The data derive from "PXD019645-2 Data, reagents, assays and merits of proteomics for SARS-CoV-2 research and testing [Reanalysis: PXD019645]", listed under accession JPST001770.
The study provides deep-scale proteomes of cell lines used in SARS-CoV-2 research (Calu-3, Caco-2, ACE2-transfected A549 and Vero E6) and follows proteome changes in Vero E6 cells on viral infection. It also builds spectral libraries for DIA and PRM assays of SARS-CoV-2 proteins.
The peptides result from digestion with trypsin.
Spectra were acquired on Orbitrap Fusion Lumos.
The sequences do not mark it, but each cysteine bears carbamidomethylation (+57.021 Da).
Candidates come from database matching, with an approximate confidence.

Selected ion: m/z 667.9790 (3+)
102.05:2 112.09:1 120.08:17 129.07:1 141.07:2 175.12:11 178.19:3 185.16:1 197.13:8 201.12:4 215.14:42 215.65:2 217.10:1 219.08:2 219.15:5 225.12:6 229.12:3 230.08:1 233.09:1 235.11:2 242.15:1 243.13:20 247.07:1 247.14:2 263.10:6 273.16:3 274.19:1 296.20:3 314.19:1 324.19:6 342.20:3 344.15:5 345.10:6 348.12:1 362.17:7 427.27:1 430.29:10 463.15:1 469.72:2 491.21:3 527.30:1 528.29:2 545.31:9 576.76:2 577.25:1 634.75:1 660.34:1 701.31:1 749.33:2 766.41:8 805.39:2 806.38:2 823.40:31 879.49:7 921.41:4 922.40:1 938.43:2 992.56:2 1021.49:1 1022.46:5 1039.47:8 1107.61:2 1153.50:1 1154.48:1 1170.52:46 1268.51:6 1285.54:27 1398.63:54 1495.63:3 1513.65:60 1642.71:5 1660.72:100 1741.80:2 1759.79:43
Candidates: {"ELVFDIDMTDYDDVRR": "99%"}
Modifications: none
Chemical formula: C86H132N22O31S
Monoisotopic mass: 2000.9150 Da
Bonds covered: 13 of 15
Observed mass: 2000.915 Da
Order not fixed by the main ion series: E1-L2, V14-R15
Identified fragments:
102.05  a1
112.09  immonium R-NH3
120.08  immonium F
175.12  y1
201.12  internal DI-CO
215.14  a2
215.65  y3(2+)
219.08  internal DM-CO
219.15  internal VF-CO
225.12  b2-H2O
229.12  internal DI
233.09  internal MT
235.11  internal FD-CO
243.13  b2
247.07  internal DM
247.14  internal VF
263.10  internal FD
273.16  y4(2+)
314.19  y2-NH3
324.19  b3-H2O
342.20  b3
344.15  internal DID
348.12  internal DMT
362.17  internal VFD
430.29  y3
463.15  internal DMTD
469.72  y7(2+)
491.21  internal FDID
527.30  y4-H2O
528.29  y4-NH3
545.31  y4
576.76  y9-H2O(2+)
577.25  y9-NH3(2+)
660.34  y5
805.39  y6-H2O
806.38  y6-NH3
823.40  y6
938.43  y7
1022.46  y8-NH3
1039.47  y8
1153.50  y9-NH3
1170.52  y9
1268.51  y10-NH3
1285.54  y10
1398.63  y11
1513.65  y12
1642.71  y13-H2O
1660.72  y13
1759.79  y14